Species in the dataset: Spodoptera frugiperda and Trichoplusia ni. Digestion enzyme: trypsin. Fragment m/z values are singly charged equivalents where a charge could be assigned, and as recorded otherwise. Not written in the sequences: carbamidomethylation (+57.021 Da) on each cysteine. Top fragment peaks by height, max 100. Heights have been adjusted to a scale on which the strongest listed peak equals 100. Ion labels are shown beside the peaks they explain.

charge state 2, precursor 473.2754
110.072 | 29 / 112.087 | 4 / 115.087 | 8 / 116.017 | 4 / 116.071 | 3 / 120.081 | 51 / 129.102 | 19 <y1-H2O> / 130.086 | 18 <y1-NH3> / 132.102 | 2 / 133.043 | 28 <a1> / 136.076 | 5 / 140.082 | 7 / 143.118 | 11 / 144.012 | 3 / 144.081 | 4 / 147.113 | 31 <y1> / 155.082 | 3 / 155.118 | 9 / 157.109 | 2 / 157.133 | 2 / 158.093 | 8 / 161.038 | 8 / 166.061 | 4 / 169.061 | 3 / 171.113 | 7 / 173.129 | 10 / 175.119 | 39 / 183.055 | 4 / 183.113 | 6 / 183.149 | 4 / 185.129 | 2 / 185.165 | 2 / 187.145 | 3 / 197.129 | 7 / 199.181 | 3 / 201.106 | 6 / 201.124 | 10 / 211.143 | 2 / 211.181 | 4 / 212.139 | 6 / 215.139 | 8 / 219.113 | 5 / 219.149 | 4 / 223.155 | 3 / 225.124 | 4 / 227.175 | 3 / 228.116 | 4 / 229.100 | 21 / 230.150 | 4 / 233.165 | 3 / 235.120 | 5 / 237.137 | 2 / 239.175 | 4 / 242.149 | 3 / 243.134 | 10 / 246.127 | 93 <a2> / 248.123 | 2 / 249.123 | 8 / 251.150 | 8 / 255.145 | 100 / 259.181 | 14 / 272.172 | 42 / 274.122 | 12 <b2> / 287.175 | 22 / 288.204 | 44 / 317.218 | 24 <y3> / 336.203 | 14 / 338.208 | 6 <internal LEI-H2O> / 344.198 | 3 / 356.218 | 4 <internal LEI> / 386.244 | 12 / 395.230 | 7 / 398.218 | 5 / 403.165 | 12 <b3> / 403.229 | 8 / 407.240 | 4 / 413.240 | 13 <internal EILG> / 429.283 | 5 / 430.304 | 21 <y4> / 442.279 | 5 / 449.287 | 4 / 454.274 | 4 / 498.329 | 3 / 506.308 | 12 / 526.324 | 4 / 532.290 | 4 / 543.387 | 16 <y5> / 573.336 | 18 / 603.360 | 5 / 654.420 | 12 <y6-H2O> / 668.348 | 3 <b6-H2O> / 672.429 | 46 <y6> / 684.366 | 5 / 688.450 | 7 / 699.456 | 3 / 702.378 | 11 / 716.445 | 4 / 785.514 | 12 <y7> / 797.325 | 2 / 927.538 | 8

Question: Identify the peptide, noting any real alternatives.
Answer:
- CLEILGIK | confident, 99%

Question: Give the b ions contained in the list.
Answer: b2 and b3.

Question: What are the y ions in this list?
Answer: y1, y3, y4, y5, y6 and y7.

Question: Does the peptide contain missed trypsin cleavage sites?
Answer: There are none.